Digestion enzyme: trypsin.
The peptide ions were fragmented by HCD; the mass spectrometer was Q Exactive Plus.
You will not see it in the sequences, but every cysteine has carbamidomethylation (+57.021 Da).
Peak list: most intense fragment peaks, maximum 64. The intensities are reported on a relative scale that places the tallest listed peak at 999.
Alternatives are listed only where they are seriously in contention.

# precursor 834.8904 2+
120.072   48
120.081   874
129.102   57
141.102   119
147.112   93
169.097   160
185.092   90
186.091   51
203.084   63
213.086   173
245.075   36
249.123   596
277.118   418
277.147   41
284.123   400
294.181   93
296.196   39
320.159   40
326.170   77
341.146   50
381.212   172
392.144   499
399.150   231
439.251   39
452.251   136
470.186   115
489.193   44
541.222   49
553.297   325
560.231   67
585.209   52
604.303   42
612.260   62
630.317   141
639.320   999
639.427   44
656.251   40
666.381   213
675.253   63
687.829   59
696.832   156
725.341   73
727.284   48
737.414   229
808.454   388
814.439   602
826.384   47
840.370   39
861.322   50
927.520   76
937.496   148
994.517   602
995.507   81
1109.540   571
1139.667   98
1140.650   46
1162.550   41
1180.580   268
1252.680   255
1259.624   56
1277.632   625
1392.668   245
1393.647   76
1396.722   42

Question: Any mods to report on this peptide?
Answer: No, there is none to report.

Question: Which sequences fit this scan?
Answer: FEDPADGEAALTASFK, probability 99%

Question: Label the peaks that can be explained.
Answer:
147.11  y1 +K
294.18  y2 +F
381.21  y3 +S
452.25  y4 +A
553.30  y5 +T
666.38  y6 +L
737.41  y7 +A
808.45  y8 +A
937.50  y9 +E
994.52  y10 +G
1109.54  y11 +D
1180.58  y12 +A
1277.63  y13 +P
639.32  y13++
1392.67  y14 +D
696.83  y14++
277.12  b2 +FE
392.14  b3 +D
489.19  b4 +P
560.23  b5 +A
675.25  b6 +D
861.32  b8 +GE
129.10  y1-H2O
1259.62  y13-H2O
630.32  y13-H2O++
687.83  y14-H2O++
249.12  a2
141.10  PA-CO internal
169.10  PA internal
185.09  DP-CO internal
213.09  DP internal
245.08  ED internal
284.12  DPA internal
341.15  PADG internal
399.15  DPAD internal
470.19  PADGE internal
541.22  PADGEA internal
120.08  imm(F)
Looks chimeric with: AMAGSPDLIPISGEVGR (2+, m/z 835.43): b2 203.08, y6 604.30, y8 814.44, y9 927.52, y12 1252.68